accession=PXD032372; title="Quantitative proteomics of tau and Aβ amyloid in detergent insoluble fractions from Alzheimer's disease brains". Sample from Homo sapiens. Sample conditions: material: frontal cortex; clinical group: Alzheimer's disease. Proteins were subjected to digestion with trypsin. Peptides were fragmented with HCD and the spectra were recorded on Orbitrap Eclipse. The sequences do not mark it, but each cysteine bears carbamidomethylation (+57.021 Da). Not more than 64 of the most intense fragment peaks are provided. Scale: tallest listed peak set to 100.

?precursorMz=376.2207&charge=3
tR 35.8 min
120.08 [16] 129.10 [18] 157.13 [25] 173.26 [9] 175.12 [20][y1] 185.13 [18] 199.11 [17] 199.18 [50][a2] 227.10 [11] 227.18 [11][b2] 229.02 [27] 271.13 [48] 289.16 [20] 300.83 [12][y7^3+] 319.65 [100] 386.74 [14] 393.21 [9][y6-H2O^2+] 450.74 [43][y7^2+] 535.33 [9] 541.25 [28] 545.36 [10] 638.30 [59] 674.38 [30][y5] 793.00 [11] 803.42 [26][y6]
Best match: LIPEEEKIR
Estimated probability: 99%
Mods: none; Elemental formula: C50H87N13O16; Calculated monoisotopic mass: 1125.6394 Da; Matched intensity: 31%; Protein: Protein piccolo (PCLO, Q9Y6V0); Taxon: Homo sapiens; Neutral mass: 1125.640 Da; Stretches of unproven order: E5-I8